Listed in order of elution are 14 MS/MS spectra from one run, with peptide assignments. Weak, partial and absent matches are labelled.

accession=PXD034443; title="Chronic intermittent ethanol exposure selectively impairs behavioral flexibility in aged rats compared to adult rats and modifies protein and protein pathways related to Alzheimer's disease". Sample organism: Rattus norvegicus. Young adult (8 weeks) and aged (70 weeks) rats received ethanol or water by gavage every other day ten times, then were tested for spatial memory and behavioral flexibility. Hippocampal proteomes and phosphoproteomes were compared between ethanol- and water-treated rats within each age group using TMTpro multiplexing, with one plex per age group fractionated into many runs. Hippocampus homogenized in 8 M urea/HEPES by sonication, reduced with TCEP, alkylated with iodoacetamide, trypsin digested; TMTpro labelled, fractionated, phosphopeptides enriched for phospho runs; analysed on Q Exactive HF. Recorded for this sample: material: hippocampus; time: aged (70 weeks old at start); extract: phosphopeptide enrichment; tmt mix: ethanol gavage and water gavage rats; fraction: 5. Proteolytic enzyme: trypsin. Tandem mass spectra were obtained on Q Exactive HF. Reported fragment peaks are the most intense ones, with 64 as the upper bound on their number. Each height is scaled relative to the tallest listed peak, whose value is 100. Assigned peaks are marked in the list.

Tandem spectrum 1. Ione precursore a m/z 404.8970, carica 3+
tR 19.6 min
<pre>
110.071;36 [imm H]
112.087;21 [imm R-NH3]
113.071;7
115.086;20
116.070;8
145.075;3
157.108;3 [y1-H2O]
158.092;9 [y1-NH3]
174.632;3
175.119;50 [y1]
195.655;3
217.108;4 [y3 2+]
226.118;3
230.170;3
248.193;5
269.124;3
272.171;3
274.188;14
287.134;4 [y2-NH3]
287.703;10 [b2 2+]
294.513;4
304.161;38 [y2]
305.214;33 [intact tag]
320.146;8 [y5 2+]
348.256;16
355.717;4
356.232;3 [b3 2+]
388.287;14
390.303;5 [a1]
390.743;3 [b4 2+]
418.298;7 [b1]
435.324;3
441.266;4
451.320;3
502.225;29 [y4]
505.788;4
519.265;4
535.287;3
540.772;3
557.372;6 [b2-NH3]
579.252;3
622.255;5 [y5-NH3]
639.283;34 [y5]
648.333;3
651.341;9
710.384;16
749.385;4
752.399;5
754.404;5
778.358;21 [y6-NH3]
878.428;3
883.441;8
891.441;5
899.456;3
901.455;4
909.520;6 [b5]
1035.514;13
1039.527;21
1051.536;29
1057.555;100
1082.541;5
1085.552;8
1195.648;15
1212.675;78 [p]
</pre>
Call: (+304.21)-IRHS(-18.01)EER
Chance of being right: 0.85
Molecular formula: C45[13C]7H86N16[15N]2O15 | Precursor error: -0.3 ppm | Taxon: Rattus norvegicus | Measured neutral mass: 1211.669 Da

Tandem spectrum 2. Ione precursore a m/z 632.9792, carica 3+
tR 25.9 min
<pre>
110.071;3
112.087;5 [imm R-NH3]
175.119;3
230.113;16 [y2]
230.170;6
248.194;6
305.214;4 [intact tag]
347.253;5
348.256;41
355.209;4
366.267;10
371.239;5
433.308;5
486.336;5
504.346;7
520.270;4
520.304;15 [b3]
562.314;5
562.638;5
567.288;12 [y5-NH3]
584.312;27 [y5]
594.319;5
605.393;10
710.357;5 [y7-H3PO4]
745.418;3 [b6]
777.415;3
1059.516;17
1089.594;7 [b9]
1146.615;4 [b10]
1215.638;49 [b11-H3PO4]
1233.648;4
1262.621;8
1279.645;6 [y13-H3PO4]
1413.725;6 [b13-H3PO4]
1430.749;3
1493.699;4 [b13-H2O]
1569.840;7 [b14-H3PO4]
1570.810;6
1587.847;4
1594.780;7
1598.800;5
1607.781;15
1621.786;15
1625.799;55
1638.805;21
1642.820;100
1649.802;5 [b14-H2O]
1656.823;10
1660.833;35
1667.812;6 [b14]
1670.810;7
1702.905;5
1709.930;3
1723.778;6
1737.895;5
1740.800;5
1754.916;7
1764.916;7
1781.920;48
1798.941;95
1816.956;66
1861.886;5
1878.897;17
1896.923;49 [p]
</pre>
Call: (+304.21)-GGTPAGSTRGS(+79.97)PTRPN
Chance of being right: 0.90
Molecular formula: C68[13C]7H127N24[15N]2O29P | Precursor error: -0.9 ppm | Taxon: Rattus norvegicus | Measured neutral mass: 1895.916 Da

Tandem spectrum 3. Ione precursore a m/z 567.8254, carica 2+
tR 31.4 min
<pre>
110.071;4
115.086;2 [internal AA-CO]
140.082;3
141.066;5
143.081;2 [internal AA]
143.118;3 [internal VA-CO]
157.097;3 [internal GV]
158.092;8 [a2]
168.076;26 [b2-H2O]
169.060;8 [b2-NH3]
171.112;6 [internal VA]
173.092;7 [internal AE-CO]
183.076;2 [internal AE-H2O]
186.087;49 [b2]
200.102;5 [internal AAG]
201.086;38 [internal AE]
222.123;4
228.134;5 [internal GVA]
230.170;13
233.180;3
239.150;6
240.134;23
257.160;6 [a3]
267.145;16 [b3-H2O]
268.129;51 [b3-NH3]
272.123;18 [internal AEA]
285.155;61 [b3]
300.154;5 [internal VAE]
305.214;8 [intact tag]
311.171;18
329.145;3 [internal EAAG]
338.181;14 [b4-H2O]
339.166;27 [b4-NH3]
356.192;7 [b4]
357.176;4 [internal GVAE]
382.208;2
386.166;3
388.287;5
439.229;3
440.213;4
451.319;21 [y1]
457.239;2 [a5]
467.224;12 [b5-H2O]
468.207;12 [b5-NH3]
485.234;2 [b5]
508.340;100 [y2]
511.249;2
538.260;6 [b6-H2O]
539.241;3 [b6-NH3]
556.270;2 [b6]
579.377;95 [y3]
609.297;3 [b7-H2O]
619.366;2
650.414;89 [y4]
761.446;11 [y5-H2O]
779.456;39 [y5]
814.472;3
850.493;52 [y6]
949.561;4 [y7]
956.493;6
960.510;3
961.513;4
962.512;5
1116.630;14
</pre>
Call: QGVAEAAGK(+304.21)
Chance of being right: 0.99
Molecular formula: C42[13C]7H84N12[15N]2O16 | Precursor error: -0.2 ppm | Taxon: Rattus norvegicus | Measured neutral mass: 1133.636 Da

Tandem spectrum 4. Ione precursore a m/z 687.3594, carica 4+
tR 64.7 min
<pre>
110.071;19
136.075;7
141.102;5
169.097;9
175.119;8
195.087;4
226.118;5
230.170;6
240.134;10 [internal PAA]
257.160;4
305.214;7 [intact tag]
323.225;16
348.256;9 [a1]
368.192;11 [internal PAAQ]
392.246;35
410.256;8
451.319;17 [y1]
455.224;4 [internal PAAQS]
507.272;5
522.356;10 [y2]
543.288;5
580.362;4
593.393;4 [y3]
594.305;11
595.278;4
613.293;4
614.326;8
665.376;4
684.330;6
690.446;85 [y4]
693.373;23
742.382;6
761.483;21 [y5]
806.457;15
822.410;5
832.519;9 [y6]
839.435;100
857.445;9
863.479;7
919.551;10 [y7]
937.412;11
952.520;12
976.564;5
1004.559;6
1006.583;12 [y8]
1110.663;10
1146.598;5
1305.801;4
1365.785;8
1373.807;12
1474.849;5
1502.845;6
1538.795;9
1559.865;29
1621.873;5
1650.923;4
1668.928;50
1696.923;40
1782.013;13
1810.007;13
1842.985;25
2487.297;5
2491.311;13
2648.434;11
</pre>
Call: (+304.21)-AT(+79.97)PATEESTVPAAQSSAAPAAK(+304.21) as its M+2 isotope
Chance of being right: 0.55
Runners-up: (+304.21)-ATPAT(+79.97)EESTVPAAQSSAAPAAK(+304.21) as its M+2 isotope, 0.25; (+304.21)-ATPATEES(+79.97)TVPAAQSSAAPAAK(+304.21) as its M+2 isotope, 0.05
Too few site-determining ions to place the modification firmly.
Taxon: Rattus norvegicus | Measured neutral mass: 2745.408 Da (M+2 peak)

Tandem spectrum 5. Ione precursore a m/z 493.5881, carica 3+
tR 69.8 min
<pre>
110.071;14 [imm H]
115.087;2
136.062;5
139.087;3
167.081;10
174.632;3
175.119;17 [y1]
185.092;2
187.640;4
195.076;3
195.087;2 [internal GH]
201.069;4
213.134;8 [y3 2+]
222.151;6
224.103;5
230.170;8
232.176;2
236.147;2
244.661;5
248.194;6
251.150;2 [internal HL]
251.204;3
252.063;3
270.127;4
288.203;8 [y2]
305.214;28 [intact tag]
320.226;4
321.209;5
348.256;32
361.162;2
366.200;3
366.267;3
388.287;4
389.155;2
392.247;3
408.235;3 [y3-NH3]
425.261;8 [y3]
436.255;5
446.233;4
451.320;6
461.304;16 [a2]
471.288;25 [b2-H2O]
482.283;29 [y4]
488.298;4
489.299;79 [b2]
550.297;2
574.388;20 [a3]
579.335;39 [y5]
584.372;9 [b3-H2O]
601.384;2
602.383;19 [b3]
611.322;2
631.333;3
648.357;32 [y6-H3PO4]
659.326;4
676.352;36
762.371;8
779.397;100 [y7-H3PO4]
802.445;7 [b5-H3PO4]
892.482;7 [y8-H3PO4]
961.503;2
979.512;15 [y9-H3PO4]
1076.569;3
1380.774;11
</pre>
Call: (+304.21)-PSIMS(+79.97)PGHLR
Chance of being right: 0.99
Molecular formula: C55[13C]7H105N16[15N]2O19PS | Precursor error: -0.8 ppm | Taxon: Rattus norvegicus | Measured neutral mass: 1477.742 Da

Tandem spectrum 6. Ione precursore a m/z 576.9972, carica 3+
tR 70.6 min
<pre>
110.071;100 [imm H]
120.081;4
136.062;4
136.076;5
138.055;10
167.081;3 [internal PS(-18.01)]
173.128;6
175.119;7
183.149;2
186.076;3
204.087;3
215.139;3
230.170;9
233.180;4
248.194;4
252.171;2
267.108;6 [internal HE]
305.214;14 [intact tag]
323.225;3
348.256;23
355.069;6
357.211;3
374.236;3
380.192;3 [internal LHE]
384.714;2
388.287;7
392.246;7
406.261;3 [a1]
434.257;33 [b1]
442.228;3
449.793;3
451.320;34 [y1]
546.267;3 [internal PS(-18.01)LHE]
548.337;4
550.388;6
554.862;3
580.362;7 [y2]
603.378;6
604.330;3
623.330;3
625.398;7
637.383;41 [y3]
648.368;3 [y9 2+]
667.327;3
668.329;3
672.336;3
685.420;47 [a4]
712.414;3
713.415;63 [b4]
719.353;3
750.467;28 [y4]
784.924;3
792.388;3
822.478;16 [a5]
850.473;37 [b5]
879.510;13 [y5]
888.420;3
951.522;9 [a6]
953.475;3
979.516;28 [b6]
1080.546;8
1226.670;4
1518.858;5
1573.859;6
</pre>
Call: (+304.21)-EPS(-18.01)LHEIGEK(+304.21)
Chance of being right: 0.85
Molecular formula: C65[13C]14H127N15[15N]4O23 | Precursor error: -0.3 ppm | Taxon: Rattus norvegicus | Measured neutral mass: 1727.970 Da

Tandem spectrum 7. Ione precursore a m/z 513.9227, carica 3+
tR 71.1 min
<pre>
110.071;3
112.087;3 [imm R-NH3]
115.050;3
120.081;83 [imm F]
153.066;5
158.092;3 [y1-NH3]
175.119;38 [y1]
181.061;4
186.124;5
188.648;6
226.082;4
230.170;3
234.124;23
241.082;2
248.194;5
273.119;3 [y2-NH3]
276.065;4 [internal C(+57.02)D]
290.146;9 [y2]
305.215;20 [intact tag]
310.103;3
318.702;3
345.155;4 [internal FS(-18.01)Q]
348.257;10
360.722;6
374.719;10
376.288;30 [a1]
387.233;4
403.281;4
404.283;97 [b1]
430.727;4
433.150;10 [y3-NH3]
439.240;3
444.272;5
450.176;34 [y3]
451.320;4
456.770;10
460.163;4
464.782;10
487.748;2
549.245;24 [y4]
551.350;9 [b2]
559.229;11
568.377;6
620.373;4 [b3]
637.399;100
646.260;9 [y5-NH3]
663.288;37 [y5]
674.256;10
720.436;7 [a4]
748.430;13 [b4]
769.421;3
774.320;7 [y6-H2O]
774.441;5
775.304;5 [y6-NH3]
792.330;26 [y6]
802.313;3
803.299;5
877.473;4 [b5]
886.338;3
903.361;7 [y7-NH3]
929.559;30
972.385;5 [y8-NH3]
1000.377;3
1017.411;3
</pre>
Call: (+304.21)-VFS(-18.01)QENVC(+57.02)DR
Chance of being right: 0.90
Molecular formula: C59[13C]7H103N17[15N]2O21S | Precursor error: -0.6 ppm | Taxon: Rattus norvegicus | Measured neutral mass: 1538.746 Da

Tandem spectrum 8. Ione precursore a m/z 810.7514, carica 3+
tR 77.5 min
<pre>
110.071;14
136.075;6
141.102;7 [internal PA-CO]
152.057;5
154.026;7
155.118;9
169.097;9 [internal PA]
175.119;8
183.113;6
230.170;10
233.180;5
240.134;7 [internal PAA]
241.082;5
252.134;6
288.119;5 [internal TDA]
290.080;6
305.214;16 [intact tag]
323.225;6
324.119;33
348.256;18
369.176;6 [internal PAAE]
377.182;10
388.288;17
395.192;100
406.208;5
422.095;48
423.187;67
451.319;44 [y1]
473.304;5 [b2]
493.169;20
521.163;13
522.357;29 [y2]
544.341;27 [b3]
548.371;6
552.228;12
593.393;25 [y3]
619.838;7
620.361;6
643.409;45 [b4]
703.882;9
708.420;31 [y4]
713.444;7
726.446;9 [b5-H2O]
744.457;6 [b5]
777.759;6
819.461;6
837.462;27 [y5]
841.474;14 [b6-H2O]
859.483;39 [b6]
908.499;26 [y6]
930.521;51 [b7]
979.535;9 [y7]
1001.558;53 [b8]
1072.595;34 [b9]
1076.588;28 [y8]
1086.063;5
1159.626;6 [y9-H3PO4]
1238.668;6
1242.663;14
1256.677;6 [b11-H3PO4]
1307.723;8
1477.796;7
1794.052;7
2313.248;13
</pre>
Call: (+304.21)-PAAVTDAAATT(+79.97)PAAEDAAK(+304.21)
Chance of being right: 0.90
Runners-up: (+304.21)-PAAVTDAAAT(+79.97)TPAAEDAAK(+304.21), 0.10
Too few site-determining ions to place the modification firmly.
Molecular formula: C89[13C]14H171N22[15N]4O38P | Precursor error: -0.5 ppm | Taxon: Rattus norvegicus | Measured neutral mass: 2429.232 Da

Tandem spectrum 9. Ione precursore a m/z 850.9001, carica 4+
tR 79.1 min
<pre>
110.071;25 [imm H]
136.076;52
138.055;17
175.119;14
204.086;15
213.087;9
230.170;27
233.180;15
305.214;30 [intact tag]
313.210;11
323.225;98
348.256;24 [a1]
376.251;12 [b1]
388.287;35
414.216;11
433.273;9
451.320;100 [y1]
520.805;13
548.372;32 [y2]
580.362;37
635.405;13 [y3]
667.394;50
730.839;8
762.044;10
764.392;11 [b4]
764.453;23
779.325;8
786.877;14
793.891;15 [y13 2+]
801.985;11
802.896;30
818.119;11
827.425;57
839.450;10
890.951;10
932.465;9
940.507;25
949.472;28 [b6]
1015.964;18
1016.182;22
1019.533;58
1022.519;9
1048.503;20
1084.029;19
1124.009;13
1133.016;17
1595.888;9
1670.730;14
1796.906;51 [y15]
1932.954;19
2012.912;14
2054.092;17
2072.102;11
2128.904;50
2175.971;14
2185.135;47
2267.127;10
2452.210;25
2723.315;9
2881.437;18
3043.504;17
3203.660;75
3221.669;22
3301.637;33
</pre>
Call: (+304.21)-ALC(+57.02)DGQM(+15.99)S(+79.97)PQNPLEEAGGHANADSPK(+304.21) as its M+2 isotope
Chance of being right: 0.80
Measured neutral mass: 3399.571 Da (M+2 peak)

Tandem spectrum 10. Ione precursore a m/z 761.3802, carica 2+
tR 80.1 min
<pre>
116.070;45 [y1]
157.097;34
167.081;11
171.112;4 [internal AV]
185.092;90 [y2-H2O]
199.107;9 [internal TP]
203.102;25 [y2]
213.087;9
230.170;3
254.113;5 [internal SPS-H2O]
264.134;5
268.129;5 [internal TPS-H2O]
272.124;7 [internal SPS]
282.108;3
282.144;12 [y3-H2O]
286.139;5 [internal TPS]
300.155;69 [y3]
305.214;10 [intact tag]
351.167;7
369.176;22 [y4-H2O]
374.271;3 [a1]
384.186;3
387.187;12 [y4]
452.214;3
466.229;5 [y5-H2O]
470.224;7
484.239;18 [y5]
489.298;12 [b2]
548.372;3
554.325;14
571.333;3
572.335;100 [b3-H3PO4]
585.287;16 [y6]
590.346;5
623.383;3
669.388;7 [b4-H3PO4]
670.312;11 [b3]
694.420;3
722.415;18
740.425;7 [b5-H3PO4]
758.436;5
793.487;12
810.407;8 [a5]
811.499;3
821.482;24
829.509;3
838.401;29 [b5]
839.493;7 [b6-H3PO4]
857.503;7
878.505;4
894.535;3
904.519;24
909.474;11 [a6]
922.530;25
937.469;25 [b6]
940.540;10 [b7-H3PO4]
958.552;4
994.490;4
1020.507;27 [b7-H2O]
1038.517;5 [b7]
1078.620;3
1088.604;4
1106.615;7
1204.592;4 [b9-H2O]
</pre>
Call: (+304.21)-PST(+79.97)PAVTPSPSP
Chance of being right: 0.98
Molecular formula: C58[13C]7H106N13[15N]2O24P | Precursor error: +0.7 ppm | Taxon: Rattus norvegicus | Measured neutral mass: 1520.746 Da

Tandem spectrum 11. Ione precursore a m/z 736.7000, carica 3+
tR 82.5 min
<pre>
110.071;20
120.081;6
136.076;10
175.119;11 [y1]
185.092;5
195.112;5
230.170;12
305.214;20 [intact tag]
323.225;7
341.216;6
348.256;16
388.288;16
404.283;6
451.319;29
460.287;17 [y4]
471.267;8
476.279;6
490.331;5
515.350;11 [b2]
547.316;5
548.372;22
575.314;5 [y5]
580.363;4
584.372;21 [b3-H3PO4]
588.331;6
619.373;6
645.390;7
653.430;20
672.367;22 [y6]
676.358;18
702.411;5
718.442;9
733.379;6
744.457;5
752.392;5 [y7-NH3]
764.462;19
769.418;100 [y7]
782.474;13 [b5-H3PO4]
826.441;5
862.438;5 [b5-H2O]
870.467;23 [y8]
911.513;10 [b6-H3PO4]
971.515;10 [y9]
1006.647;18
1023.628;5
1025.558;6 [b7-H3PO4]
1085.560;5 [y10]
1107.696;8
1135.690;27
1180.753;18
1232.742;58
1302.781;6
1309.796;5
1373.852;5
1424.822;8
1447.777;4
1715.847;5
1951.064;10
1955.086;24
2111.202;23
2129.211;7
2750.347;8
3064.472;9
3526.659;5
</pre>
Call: (+304.21)-PIS(+79.97)PTENNTTPPDALTR
Chance of being right: 0.99
Molecular formula: C85[13C]7H152N23[15N]2O35P | Precursor error: -0.6 ppm | Taxon: Rattus norvegicus | Measured neutral mass: 2207.078 Da

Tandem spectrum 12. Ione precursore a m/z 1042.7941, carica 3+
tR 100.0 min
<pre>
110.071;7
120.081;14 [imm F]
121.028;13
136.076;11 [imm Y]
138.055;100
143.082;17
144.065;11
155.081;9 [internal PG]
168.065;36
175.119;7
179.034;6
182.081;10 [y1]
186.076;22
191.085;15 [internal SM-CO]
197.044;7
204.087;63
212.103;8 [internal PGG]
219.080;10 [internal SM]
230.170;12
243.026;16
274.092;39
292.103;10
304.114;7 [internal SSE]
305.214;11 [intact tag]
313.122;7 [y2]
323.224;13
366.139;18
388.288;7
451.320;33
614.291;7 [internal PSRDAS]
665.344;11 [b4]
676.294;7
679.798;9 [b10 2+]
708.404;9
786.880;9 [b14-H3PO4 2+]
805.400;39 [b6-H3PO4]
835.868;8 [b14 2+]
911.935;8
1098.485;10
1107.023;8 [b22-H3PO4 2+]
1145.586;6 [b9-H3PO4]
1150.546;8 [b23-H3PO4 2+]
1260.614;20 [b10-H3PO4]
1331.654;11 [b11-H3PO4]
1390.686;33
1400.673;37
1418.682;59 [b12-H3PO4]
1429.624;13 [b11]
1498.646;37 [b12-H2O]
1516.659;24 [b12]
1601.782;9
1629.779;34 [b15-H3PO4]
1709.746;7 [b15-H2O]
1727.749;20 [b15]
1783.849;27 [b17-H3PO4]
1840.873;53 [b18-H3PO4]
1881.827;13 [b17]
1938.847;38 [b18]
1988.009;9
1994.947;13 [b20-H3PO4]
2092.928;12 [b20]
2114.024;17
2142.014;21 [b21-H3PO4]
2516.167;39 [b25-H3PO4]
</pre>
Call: (+304.21)-GSSEAS(+79.97)PSRDASPGGPGGPGFASTDISMY
Chance of being right: 0.98
Molecular formula: C122[13C]7H198N33[15N]2O51PS | Precursor error: -0.2 ppm | Taxon: Rattus norvegicus | Measured neutral mass: 3125.360 Da

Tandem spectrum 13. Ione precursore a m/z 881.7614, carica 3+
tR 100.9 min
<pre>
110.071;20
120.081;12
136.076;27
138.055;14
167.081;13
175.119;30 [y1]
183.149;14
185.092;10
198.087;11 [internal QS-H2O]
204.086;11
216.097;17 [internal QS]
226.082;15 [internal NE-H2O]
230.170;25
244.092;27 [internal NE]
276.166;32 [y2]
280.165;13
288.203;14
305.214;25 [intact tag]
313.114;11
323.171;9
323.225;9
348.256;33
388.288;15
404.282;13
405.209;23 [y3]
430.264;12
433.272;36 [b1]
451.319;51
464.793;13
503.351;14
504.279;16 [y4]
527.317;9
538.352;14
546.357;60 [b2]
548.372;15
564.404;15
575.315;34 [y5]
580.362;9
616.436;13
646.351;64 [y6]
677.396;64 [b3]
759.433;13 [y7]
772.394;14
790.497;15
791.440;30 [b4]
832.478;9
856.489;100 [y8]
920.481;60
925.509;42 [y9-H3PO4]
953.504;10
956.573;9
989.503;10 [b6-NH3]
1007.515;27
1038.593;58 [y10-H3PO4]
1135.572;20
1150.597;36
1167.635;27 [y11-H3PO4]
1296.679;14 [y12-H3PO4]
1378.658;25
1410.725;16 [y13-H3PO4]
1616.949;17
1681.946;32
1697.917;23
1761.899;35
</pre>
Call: (+304.21)-QLMNQSQNEELS(+79.97)PIAAVETR as its M+1 isotope
Chance of being right: 0.99
Molecular formula: C101[13C]7H182N29[15N]2O41PS | Taxon: Rattus norvegicus | Measured neutral mass: 2642.262 Da (M+1 peak)

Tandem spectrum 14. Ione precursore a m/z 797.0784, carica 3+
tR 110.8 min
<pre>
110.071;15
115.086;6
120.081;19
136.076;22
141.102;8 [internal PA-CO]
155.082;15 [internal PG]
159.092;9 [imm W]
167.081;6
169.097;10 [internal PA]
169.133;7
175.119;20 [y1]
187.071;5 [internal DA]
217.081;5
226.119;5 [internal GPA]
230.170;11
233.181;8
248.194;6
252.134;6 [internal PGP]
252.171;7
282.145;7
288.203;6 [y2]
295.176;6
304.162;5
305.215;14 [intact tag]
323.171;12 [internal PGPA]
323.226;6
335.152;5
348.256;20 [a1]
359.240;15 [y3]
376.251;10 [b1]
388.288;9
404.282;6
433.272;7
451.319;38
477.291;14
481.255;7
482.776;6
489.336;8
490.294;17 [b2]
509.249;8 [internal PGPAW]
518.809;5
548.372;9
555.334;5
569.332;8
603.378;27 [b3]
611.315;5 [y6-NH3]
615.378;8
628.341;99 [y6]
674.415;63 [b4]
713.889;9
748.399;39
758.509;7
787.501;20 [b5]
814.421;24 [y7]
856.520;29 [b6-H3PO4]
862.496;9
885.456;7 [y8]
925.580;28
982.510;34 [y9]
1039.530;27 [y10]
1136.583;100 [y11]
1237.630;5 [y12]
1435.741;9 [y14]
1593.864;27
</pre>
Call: (+304.21)-ANLAIS(+79.97)PTTPGPAWPGDALR
Chance of being right: 0.99
Molecular formula: C98[13C]7H167N26[15N]2O33P | Precursor error: -1.2 ppm | Taxon: Rattus norvegicus | Measured neutral mass: 2388.213 Da